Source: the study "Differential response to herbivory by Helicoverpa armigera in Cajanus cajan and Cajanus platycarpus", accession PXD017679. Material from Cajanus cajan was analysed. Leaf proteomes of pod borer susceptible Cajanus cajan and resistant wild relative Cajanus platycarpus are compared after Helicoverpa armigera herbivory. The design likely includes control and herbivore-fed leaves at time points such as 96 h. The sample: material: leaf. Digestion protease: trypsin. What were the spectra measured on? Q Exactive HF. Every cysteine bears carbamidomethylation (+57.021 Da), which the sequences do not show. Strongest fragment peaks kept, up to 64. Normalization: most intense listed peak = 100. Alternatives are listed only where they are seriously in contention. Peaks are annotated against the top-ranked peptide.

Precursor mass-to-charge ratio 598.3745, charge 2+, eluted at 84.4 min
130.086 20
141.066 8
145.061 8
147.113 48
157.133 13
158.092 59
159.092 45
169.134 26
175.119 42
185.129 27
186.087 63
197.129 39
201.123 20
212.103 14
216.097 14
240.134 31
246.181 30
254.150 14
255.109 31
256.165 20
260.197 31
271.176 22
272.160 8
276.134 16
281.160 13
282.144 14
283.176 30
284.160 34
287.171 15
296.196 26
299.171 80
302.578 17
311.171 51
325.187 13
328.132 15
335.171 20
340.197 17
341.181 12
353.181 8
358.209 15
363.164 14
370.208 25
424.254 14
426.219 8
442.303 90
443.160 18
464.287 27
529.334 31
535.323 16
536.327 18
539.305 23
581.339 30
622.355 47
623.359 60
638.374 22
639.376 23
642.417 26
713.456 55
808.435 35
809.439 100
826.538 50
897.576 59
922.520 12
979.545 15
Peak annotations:
147.113 → y1 +K
246.181 → y2 +V
442.303 → y4 +PV
529.334 → y5 +S
642.417 → y6 +L
713.456 → y7 +A
826.538 → y8 +L
897.576 → y9 +A
186.087 → b2 +NA
299.171 → b3 +L
370.208 → b4 +A
130.086 → y1-NH3
281.160 → b3-H2O
282.144 → b3-NH3
353.181 → b4-NH3
158.092 → a2
271.176 → a3
254.150 → int. ALS-H2O
256.165 → int. ALA
272.160 → int. ALS
284.160 → int. SPV
296.196 → int. PVV
Top candidate: NALALALSPVVK [secure]
Modifications: none; Monoisotopic mass: 1194.7336 Da; Cleavages seen: 9 of 11; From protein: Zeta-carotene desaturase (KK1_007127, A0A151U5C7); Location: 192-203; Organism: Cajanus cajan; Stretches of unproven order: N1-A2, P9-V10
Looks chimeric with: AGSGLWSAGFLK (2+, m/z 597.32): b3 216.097, y2 260.197, y4 464.287, y5 535.323, y6 622.355, y7 808.435